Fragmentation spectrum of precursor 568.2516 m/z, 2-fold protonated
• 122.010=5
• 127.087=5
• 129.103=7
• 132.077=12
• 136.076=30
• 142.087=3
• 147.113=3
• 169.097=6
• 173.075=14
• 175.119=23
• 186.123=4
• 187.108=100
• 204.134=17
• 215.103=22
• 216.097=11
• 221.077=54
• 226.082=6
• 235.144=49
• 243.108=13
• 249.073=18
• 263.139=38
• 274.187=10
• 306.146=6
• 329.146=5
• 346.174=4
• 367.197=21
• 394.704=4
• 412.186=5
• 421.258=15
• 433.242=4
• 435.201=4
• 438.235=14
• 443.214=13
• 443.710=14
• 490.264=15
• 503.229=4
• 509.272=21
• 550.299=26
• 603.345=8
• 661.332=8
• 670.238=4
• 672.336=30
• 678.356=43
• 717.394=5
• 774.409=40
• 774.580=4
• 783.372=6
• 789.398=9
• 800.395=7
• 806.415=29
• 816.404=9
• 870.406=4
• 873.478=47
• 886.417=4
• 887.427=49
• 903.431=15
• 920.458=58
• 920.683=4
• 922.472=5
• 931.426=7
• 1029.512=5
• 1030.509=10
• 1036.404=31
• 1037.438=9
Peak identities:
- 129.10: y1-H2O
- 136.08: imm. Y
- 147.11: y1
- 186.12: y2-H2O
- 187.11: y2-NH3
- 204.13: y2
- 221.08: a2
- 249.07: b2
- 306.15: int YAA
- 367.20: y3
- 438.24: y4
- 509.27: y5
- 672.34: y6
- 783.37: y7-NH3
- 800.40: y7
- 870.41: y8-NH3
- 887.43: y8
Call: VC[+45.9877]SQYAAYGK
Probability: 99%
Next best: -
Formula: C49H74N12O15S2
Monoisotopic mass: 1134.4838 Da
Error: +4.3 ppm
Matched intensity: 36%
Bonds covered: 8 of 9
From protein: Vitamin D-binding protein (Gc, P04276)
Protein positions: 219-228
Observed mass: 1134.489 Da
Probable second peptide in the scan: DVNQQEFVR [z=2] - y1 175.12, b2 215.10, y2 274.19, b3 329.15, y3 421.26, y4 550.30, y5 678.36, y6 806.42, y7 920.46

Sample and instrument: The origin of the sample is Rattus norvegicus. Recorded for this sample: strain: BXH6 recombinant inbred; material: liver; genotype: wild type. Digestion enzyme: trypsin. The mass spectrometer used was Orbitrap Exploris 480, with HCD as the fragmentation method.